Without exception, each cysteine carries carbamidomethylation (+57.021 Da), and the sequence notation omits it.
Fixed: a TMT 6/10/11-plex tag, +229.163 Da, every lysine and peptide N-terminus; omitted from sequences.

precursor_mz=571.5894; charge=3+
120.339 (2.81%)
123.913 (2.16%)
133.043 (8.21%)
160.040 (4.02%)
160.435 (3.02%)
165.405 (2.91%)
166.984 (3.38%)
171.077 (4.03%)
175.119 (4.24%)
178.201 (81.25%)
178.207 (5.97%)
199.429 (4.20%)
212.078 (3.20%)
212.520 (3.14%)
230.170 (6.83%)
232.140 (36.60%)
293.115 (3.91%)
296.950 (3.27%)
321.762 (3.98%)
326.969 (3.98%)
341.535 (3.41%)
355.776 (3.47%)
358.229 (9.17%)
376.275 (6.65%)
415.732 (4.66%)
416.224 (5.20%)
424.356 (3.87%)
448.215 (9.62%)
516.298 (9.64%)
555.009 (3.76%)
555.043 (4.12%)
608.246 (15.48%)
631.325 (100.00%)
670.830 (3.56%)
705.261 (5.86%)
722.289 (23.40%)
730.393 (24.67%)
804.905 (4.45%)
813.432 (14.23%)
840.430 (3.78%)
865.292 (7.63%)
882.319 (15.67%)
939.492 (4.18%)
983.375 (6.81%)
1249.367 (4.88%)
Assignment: QTGDVTCNCTDGR
Conf.: very strong
Modified residues: only the fixed ones
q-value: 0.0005
Protein: Prolow-density lipoprotein receptor-related protein 1 (Lrp1, Q91ZX7)
Protein positions: 4358-4370
Protein's organism: Mus musculus
Order not fixed by the main ion series: T2-G3, T10-D11
Interpreted peaks: 133.043 is imm(C(cam)); 175.119 is y1; 230.170 is tag ion; 232.140 is y2; 358.229 is b1; 448.215 is y4; 516.298 is b3; 608.246 is y5; 631.325 is b4; 705.261 is y6-NH3; 722.289 is y6; 730.393 is b5; 813.432 is b6-H2O; 865.292 is y7-NH3; 882.319 is y7; 983.375 is y8

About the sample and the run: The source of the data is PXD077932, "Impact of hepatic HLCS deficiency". Derived from Mus musculus. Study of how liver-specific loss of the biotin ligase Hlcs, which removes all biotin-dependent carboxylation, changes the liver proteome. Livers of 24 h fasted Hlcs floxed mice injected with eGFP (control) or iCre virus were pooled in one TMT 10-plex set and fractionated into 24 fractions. Digestion of the proteins employed trypsin. MS/MS on Orbitrap Fusion Lumos, fragmentation by HCD.